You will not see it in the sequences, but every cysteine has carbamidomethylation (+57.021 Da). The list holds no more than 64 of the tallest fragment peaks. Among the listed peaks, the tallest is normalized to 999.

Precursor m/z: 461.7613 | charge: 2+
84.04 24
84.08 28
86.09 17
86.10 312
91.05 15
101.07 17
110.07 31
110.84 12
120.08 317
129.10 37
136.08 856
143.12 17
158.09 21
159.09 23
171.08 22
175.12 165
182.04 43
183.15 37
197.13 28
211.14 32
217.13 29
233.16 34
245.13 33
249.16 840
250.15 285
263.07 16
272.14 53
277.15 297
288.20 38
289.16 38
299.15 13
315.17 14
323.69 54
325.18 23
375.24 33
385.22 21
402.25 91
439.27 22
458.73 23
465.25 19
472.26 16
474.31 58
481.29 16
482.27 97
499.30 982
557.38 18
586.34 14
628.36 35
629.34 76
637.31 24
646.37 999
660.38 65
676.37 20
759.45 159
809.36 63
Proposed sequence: YLFPLNR
Assignment confidence: 99%
Lower-ranked matches: none in contention
Elemental formula: C45H67N11O10
Explained intensity: 88%
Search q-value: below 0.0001
Protein match: Uncharacterized protein (TGME49_217510, S8G8Y2)
Organism: Toxoplasma gondii
Peak annotations: y5 at 646.37, y4 at 499.30, imm(Y) at 136.08, a2 at 249.16, imm(F) at 120.08, imm(L/I) at 86.10, b2 at 277.15, y4++ at 250.15, y1 at 175.12, y6 at 759.45, y4-NH3 at 482.27, y3 at 402.25, y5-NH3 at 629.34, y5++ at 323.69, y2-NH3 at 272.14, y2 at 289.16, internal PL-CO at 183.15, internal FP at 245.13, internal PL at 211.14, internal FP-CO at 217.13, internal PLN at 325.18, y3-NH3 at 385.22, y1-NH3 at 158.09, internal FPLN at 472.26, y4-H2O at 481.29, y5-NH3++ at 315.17

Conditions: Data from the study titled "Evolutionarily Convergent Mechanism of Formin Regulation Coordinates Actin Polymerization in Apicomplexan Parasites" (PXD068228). Organism: Toxoplasma gondii ME49. The study asks how formin 1 (FRM1) in Toxoplasma gondii is positioned at the parasite apex and regulated during the switch from intracellular replication to motility. Proteins bound to beads, likely co-purifying with FRM1, were identified by mass spectrometry; this revealed a complex with a protein methyltransferase. Conditions of this sample: strain: ME49; extract: in-gel tryptic digest. The proteins were cleaved with trypsin. MS used: Orbitrap Eclipse.